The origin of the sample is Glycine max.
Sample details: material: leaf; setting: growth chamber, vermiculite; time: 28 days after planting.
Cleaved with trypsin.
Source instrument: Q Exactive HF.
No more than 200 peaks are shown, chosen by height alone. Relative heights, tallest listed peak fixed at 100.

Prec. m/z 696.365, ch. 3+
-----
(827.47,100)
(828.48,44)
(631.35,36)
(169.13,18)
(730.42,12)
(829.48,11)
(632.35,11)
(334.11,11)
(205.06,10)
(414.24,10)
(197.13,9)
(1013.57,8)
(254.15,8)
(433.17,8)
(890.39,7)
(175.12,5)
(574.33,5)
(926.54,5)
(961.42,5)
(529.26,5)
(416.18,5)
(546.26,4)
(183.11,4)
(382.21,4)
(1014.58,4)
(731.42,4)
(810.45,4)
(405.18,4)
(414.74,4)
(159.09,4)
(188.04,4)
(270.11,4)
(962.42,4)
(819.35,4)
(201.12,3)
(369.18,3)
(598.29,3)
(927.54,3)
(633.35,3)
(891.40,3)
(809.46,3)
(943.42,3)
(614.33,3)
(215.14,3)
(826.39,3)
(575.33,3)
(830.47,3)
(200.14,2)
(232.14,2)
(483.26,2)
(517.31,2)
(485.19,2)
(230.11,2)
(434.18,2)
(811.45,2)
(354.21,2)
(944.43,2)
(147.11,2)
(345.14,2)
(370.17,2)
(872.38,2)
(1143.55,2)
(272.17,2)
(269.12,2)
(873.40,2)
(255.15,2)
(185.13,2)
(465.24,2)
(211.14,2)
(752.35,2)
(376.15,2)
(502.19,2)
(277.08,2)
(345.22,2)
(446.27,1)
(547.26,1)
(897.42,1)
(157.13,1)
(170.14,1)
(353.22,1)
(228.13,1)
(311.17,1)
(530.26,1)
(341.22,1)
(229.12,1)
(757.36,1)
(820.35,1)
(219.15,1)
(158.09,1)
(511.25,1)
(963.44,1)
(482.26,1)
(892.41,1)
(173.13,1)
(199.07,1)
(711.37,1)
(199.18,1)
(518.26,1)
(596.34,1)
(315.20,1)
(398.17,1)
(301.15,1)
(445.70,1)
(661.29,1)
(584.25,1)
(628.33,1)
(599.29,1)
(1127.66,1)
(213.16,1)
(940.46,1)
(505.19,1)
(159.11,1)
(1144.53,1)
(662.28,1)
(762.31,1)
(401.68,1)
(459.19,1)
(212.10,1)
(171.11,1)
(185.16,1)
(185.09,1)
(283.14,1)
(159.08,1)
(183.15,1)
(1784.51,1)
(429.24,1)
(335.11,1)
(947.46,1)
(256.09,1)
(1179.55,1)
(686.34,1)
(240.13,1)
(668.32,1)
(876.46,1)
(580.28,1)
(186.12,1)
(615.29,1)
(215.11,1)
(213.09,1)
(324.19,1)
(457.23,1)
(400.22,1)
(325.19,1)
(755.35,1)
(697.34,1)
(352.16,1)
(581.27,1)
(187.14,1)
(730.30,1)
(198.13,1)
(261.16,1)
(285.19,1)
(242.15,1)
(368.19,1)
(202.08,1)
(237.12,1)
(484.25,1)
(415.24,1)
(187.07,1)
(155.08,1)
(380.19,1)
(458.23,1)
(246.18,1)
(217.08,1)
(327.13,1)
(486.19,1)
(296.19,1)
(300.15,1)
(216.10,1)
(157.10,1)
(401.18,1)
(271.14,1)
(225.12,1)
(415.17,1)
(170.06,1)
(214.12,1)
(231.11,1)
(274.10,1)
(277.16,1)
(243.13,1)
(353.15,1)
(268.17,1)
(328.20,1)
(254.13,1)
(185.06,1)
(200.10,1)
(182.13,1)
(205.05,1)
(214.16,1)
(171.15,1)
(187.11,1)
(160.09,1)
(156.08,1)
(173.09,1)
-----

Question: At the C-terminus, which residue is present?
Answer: It is arginine (R).

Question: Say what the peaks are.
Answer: 175.12: y1 +R, 232.14: y2 +G, 345.22: y3 +L, 446.27: y4 +T, 517.31: y5 +A, 574.33: y6 +G, 631.35: y7 +G, 730.42: y8 +V, 827.47: y9 +P, 414.24: y9++, 926.54: y10 +V, 1013.57: y11 +S, 205.06: b2 +GM[Oxidation], 334.11: b3 +E, 433.17: b4 +V, 546.26: b5 +I, 661.29: b6 +D, 819.35: b8 +TG, 890.39: b9 +A, 961.42: b10 +A, 158.09: y1-NH3, 215.11: y2-NH3, 328.20: y3-NH3, 429.24: y4-NH3, 614.33: y7-NH3, 809.46: y9-H2O, 810.45: y9-NH3, 270.11: b3-CH4SO, 415.17: b4-H2O, 482.26: b5-CH4SO, 755.35: b8-CH4SO, 826.39: b9-CH4SO, 872.38: b9-H2O, 943.42: b10-H2O, 405.18: a4, 518.26: a5, 155.08: int. AT-H2O, 157.10: int. VG, 157.13: int. AL-CO, 159.08: int. TG, 159.11: int. SV-CO, 169.13: int. VP-CO, 171.11: int. LG, 173.09: int. AT, 173.13: int. LS-CO, 183.11: int. LS-H2O, 185.13: int. AL, 185.16: int. VI-CO, 187.11: int. SV, 187.14: int. TL-CO, 197.13: int. VP, 199.07: int. DT-H2O, 200.10: int. GAA, 201.12: int. LS, 212.10: int. TGA-H2O, 213.16: int. VI, 214.12: int. VGG, 215.14: int. TL, 217.08: int. DT, 229.12: int. EV, 230.11: int. TGA, 254.15: int. PVG, 256.09: int. DTG-H2O, 274.10: int. DTG, 277.08: int. M[Oxidation]E, 296.19: int. VPV, 301.15: int. TGAA, 311.17: int. PVGG, 345.14: int. DTGA, 353.22: int. VPVG, 376.15: int. M[Oxidation]EV, 382.21: int. PVGGA, 457.23: int. EVID, 483.26: int. PVGGAT, 170.14: int. VP-CO M+1, 198.13: int. VP M+1, 255.15: int. PVG M+1, 335.11: b3 M+1, 414.74: y9++ M+1, 415.24: y9++ M+2, 434.18: b4 M+1, 575.33: y6 M+1, 632.35: y7 M+1, 633.35: y7 M+2, 731.42: y8 M+1, 811.45: y9-NH3 M+1, 820.35: b8 M+1, 828.48: y9 M+1, 829.48: y9 M+2, 891.40: b9 M+1, 892.41: b9 M+2, 927.54: y10 M+1, 962.42: b10 M+1, 1014.58: y11 M+1

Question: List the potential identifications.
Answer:
#1 GM[Oxidation]EVIDTGAALSVPVGGATLGR (almost certain)

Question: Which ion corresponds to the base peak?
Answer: mz=827.47; ion=y9; description=the last 9 residues (PVGGATLGR), charge 1+

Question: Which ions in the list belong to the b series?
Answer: b2, b3, b4, b5, b6, b8, b9 and b10.

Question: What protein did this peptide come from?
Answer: ATP synthase subunit beta, chloroplastic (atpB, Q2PMV0), residues 88 to 109 (not unique: other genes encoding it, 1).